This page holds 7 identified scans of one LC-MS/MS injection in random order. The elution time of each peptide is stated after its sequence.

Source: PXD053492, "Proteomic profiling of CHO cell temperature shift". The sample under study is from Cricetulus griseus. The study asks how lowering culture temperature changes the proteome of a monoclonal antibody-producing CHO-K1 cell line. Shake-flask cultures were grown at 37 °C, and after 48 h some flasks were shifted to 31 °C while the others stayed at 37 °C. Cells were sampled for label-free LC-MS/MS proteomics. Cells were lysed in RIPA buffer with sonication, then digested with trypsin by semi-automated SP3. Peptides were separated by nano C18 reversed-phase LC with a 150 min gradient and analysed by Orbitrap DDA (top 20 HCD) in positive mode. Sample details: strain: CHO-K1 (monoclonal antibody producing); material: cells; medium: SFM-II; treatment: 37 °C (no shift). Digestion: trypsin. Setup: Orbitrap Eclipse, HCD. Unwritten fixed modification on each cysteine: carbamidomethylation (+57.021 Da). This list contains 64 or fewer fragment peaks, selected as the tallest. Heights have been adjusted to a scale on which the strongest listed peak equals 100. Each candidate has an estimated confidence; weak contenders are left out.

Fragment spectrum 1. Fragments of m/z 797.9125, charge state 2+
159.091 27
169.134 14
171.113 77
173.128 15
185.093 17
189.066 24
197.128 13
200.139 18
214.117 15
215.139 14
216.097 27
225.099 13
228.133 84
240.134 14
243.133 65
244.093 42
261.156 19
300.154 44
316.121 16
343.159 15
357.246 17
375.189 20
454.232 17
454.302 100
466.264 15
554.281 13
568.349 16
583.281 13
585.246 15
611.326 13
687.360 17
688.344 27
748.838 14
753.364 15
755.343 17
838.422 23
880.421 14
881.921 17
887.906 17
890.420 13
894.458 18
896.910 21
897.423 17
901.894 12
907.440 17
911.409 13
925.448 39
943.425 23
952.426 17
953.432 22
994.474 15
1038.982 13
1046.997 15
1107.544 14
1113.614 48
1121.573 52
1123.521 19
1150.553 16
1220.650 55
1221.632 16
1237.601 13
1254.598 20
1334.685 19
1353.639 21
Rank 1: LNLSCIHSPVVNEL (99%)
Peaks accounted for:
159.091 27 unassigned
169.134 14 unassigned
171.113 77 unassigned
173.128 15 unassigned
185.093 17 unassigned
189.066 24 unassigned
197.128 13 unassigned
200.139 18 a2
214.117 15 unassigned
215.139 14 unassigned
216.097 27 unassigned
225.099 13 unassigned
228.133 84 b2
240.134 14 unassigned
243.133 65 y2-H2O
244.093 42 unassigned
261.156 19 unassigned
300.154 44 unassigned
316.121 16 unassigned
343.159 15 int(VNE)
357.246 17 unassigned
375.189 20 y3
454.232 17 b8-H2O^2+
454.302 100 unassigned
466.264 15 unassigned
554.281 13 unassigned
568.349 16 unassigned
583.281 13 unassigned
585.246 15 unassigned
611.326 13 unassigned
687.360 17 unassigned
688.344 27 unassigned
748.838 14 unassigned
753.364 15 unassigned
755.343 17 unassigned
838.422 23 b7
880.421 14 unassigned
881.921 17 unassigned
887.906 17 unassigned
890.420 13 unassigned
894.458 18 y8
896.910 21 unassigned
897.423 17 unassigned
901.894 12 unassigned
907.440 17 b8-H2O
911.409 13 unassigned
925.448 39 b8
943.425 23 unassigned
952.426 17 unassigned
953.432 22 unassigned
994.474 15 unassigned
1038.982 13 unassigned
1046.997 15 unassigned
1107.544 14 unassigned
1113.614 48 unassigned
1121.573 52 b10
1123.521 19 unassigned
1150.553 16 y10-NH3
1220.650 55 b11
1221.632 16 unassigned
1237.601 13 y11-NH3
1254.598 20 y11
1334.685 19 b12
1353.639 21 unassigned
RT: 95.0 min

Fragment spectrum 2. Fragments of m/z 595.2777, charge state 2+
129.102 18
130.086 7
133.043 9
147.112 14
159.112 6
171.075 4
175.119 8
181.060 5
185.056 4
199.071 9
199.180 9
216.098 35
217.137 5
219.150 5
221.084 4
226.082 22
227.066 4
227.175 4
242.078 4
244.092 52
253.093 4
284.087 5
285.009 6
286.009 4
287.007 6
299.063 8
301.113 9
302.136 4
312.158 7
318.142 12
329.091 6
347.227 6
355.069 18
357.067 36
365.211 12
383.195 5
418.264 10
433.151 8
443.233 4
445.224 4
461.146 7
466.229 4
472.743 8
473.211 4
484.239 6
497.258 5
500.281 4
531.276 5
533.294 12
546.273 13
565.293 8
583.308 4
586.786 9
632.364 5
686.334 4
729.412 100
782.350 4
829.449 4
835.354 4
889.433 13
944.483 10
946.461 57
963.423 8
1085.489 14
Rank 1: NEGCPVDATVK (99%)
Peaks accounted for:
129.102 18 y1-H2O
130.086 7 y1-NH3
133.043 9 immonium C(cam)
147.112 14 y1
159.112 6 unassigned
171.075 4 unassigned
175.119 8 unassigned
181.060 5 unassigned
185.056 4 unassigned
199.071 9 unassigned
199.180 9 unassigned
216.098 35 a2
217.137 5 unassigned
219.150 5 unassigned
221.084 4 unassigned
226.082 22 b2-H2O
227.066 4 b2-NH3
227.175 4 unassigned
242.078 4 unassigned
244.092 52 b2
253.093 4 unassigned
284.087 5 b3-NH3
285.009 6 unassigned
286.009 4 unassigned
287.007 6 unassigned
299.063 8 unassigned
301.113 9 b3
302.136 4 unassigned
312.158 7 unassigned
318.142 12 unassigned
329.091 6 unassigned
347.227 6 y3
355.069 18 unassigned
357.067 36 unassigned
365.211 12 y7^2+
383.195 5 unassigned
418.264 10 y4
433.151 8 a4
443.233 4 unassigned
445.224 4 y8^2+
461.146 7 b4
466.229 4 unassigned
472.743 8 unassigned
473.211 4 unassigned
484.239 6 int(PVDAT)
497.258 5 unassigned
500.281 4 unassigned
531.276 5 unassigned
533.294 12 y5
546.273 13 unassigned
565.293 8 unassigned
583.308 4 int(PVDATV)
586.786 9 unassigned
632.364 5 y6
686.334 4 unassigned
729.412 100 y7
782.350 4 unassigned
829.449 4 unassigned
835.354 4 unassigned
889.433 13 y8
944.483 10 unassigned
946.461 57 y9
963.423 8 unassigned
1085.489 14 unassigned
RT: 35.4 min

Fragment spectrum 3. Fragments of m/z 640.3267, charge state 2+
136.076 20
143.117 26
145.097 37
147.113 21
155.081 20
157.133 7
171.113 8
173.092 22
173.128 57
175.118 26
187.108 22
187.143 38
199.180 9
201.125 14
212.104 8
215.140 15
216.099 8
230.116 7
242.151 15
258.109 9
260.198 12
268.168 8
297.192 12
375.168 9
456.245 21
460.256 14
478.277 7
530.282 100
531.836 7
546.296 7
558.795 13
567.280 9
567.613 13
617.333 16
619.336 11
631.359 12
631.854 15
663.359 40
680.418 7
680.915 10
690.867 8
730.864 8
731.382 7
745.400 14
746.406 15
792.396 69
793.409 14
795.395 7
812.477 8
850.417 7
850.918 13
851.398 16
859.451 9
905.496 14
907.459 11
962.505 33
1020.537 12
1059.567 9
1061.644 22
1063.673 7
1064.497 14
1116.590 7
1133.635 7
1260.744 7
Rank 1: YGPGIEGQGVFR (99%)
Peaks accounted for:
136.076 20 immonium Y
143.117 26 unassigned
145.097 37 unassigned
147.113 21 unassigned
155.081 20 unassigned
157.133 7 unassigned
171.113 8 unassigned
173.092 22 unassigned
173.128 57 unassigned
175.118 26 y1
187.108 22 unassigned
187.143 38 unassigned
199.180 9 unassigned
201.125 14 unassigned
212.104 8 int(GPG)
215.140 15 unassigned
216.099 8 unassigned
230.116 7 unassigned
242.151 15 unassigned
258.109 9 unassigned
260.198 12 unassigned
268.168 8 int(PGI)
297.192 12 unassigned
375.168 9 b4
456.245 21 unassigned
460.256 14 unassigned
478.277 7 y4
530.282 100 y10^2+
531.836 7 unassigned
546.296 7 unassigned
558.795 13 y11^2+
567.280 9 unassigned
567.613 13 unassigned
617.333 16 unassigned
619.336 11 unassigned
631.359 12 unassigned
631.854 15 unassigned
663.359 40 y6
680.418 7 unassigned
680.915 10 unassigned
690.867 8 unassigned
730.864 8 unassigned
731.382 7 unassigned
745.400 14 unassigned
746.406 15 unassigned
792.396 69 y7
793.409 14 unassigned
795.395 7 unassigned
812.477 8 unassigned
850.417 7 unassigned
850.918 13 unassigned
851.398 16 unassigned
859.451 9 unassigned
905.496 14 y8
907.459 11 unassigned
962.505 33 y9
1020.537 12 unassigned
1059.567 9 y10
1061.644 22 unassigned
1063.673 7 unassigned
1064.497 14 unassigned
1116.590 7 y11
1133.635 7 unassigned
1260.744 7 unassigned
RT: 69.7 min

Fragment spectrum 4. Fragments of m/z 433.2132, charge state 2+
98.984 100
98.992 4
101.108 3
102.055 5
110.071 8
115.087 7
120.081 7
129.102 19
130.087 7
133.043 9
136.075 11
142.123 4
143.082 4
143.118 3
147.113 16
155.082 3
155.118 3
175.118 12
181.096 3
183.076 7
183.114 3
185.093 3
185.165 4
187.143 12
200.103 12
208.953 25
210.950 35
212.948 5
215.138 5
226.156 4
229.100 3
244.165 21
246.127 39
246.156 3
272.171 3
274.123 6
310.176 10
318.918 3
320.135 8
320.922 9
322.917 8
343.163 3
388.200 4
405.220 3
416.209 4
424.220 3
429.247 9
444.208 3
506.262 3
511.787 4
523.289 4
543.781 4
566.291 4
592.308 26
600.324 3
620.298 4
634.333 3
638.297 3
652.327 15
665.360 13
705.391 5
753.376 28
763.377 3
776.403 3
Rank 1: CIYGGAPK (99%)
Peaks accounted for:
98.984 100 unassigned
98.992 4 unassigned
101.108 3 immonium K
102.055 5 unassigned
110.071 8 unassigned
115.087 7 unassigned
120.081 7 unassigned
129.102 19 y1-H2O
130.087 7 y1-NH3
133.043 9 a1
136.075 11 immonium Y
142.123 4 unassigned
143.082 4 unassigned
143.118 3 unassigned
147.113 16 y1
155.082 3 unassigned
155.118 3 unassigned
175.118 12 unassigned
181.096 3 unassigned
183.076 7 unassigned
183.114 3 unassigned
185.093 3 unassigned
185.165 4 unassigned
187.143 12 unassigned
200.103 12 unassigned
208.953 25 unassigned
210.950 35 unassigned
212.948 5 unassigned
215.138 5 unassigned
226.156 4 y2-H2O
229.100 3 unassigned
244.165 21 y2
246.127 39 a2
246.156 3 unassigned
272.171 3 unassigned
274.123 6 b2
310.176 10 unassigned
318.918 3 unassigned
320.135 8 unassigned
320.922 9 unassigned
322.917 8 unassigned
343.163 3 unassigned
388.200 4 unassigned
405.220 3 unassigned
416.209 4 unassigned
424.220 3 unassigned
429.247 9 y5
444.208 3 unassigned
506.262 3 unassigned
511.787 4 unassigned
523.289 4 unassigned
543.781 4 unassigned
566.291 4 unassigned
592.308 26 y6
600.324 3 unassigned
620.298 4 unassigned
634.333 3 unassigned
638.297 3 unassigned
652.327 15 unassigned
665.360 13 unassigned
705.391 5 y7
753.376 28 unassigned
763.377 3 unassigned
776.403 3 unassigned
RT: 33.8 min

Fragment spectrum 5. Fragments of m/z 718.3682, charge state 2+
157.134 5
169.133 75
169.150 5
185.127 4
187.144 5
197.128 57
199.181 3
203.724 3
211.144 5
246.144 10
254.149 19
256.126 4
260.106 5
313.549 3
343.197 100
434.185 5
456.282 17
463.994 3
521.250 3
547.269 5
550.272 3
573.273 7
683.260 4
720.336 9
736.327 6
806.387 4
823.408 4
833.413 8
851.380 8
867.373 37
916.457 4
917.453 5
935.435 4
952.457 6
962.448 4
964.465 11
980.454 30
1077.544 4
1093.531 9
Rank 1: LAMQEFM(+15.99)ILPVGA (90%); LAM(+15.99)QEFMILPVGA (5%)
Too few site-determining ions to place the modification firmly.
Peaks accounted for, assuming the first:
157.134 5 a2
169.133 75 int(PV-CO)
169.150 5 unassigned
185.127 4 b2
187.144 5 unassigned
197.128 57 int(PV)
199.181 3 unassigned
203.724 3 unassigned
211.144 5 int(LP)
246.144 10 y3
254.149 19 int(PVG)
256.126 4 unassigned
260.106 5 int(MQ)
313.549 3 unassigned
343.197 100 y4
434.185 5 unassigned
456.282 17 y5
463.994 3 unassigned
521.250 3 unassigned
547.269 5 unassigned
550.272 3 unassigned
573.273 7 b5
683.260 4 unassigned
720.336 9 b6
736.327 6 unassigned
806.387 4 unassigned
823.408 4 unassigned
833.413 8 unassigned
851.380 8 unassigned
867.373 37 b7
916.457 4 b8-CH4SO
917.453 5 b8-CH4SO iso1
935.435 4 unassigned
952.457 6 a8
962.448 4 b8-H2O
964.465 11 unassigned
980.454 30 b8
1077.544 4 unassigned
1093.531 9 b9
RT: 137.7 min

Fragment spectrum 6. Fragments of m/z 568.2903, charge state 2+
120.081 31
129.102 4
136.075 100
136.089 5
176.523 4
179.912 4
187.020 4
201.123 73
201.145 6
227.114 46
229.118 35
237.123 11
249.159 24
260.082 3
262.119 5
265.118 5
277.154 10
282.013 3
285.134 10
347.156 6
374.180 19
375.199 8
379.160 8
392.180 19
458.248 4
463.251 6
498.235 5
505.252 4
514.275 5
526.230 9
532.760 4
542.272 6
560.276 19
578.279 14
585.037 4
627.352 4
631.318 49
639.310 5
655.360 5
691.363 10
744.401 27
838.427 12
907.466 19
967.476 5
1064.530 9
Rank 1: DLYLASVFHA (99%)
Peaks accounted for:
120.081 31 immonium F
129.102 4 unassigned
136.075 100 immonium Y
136.089 5 unassigned
176.523 4 unassigned
179.912 4 unassigned
187.020 4 unassigned
201.123 73 a2
201.145 6 unassigned
227.114 46 y2
229.118 35 b2
237.123 11 unassigned
249.159 24 int(LY-CO)
260.082 3 unassigned
262.119 5 unassigned
265.118 5 unassigned
277.154 10 int(LY)
282.013 3 unassigned
285.134 10 int(FH)
347.156 6 unassigned
374.180 19 y3
375.199 8 unassigned
379.160 8 unassigned
392.180 19 b3
458.248 4 unassigned
463.251 6 unassigned
498.235 5 unassigned
505.252 4 unassigned
514.275 5 unassigned
526.230 9 unassigned
532.760 4 unassigned
542.272 6 y5-H2O
560.276 19 y5
578.279 14 unassigned
585.037 4 unassigned
627.352 4 unassigned
631.318 49 y6
639.310 5 unassigned
655.360 5 unassigned
691.363 10 unassigned
744.401 27 y7
838.427 12 unassigned
907.466 19 y8
967.476 5 unassigned
1064.530 9 unassigned
RT: 113.4 min

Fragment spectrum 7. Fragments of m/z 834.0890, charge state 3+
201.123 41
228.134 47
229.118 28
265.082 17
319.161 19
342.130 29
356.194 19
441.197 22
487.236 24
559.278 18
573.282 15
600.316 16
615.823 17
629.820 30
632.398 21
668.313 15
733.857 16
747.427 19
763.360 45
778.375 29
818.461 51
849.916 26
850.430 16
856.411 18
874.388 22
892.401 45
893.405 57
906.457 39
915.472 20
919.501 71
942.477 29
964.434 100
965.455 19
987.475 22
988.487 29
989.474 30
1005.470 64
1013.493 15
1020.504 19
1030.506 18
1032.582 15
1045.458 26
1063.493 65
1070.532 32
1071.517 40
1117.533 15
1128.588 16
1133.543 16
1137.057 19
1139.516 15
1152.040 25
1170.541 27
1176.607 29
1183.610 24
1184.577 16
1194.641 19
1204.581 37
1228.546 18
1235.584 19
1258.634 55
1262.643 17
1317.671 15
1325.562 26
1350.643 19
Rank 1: VQQMIGQIDGLIAQLETSQQN(+0.98)GK (95%)
Peaks accounted for:
201.123 41 unassigned
228.134 47 b2
229.118 28 unassigned
265.082 17 unassigned
319.161 19 y3
342.130 29 unassigned
356.194 19 b3
441.197 22 unassigned
487.236 24 b4
559.278 18 unassigned
573.282 15 unassigned
600.316 16 b5
615.823 17 unassigned
629.820 30 unassigned
632.398 21 unassigned
668.313 15 unassigned
733.857 16 unassigned
747.427 19 unassigned
763.360 45 y7
778.375 29 unassigned
818.461 51 unassigned
849.916 26 unassigned
850.430 16 unassigned
856.411 18 unassigned
874.388 22 y8-H2O
892.401 45 y8
893.405 57 unassigned
906.457 39 unassigned
915.472 20 unassigned
919.501 71 unassigned
942.477 29 y18-NH3^2+
964.434 100 unassigned
965.455 19 unassigned
987.475 22 y9-H2O
988.487 29 unassigned
989.474 30 unassigned
1005.470 64 y9
1013.493 15 b9
1020.504 19 unassigned
1030.506 18 unassigned
1032.582 15 unassigned
1045.458 26 unassigned
1063.493 65 unassigned
1070.532 32 b10
1071.517 40 unassigned
1117.533 15 unassigned
1128.588 16 unassigned
1133.543 16 y10
1137.057 19 unassigned
1139.516 15 unassigned
1152.040 25 unassigned
1170.541 27 unassigned
1176.607 29 unassigned
1183.610 24 b11
1184.577 16 unassigned
1194.641 19 unassigned
1204.581 37 y11
1228.546 18 unassigned
1235.584 19 unassigned
1258.634 55 unassigned
1262.643 17 unassigned
1317.671 15 y12
1325.562 26 unassigned
1350.643 19 unassigned
RT: 131.1 min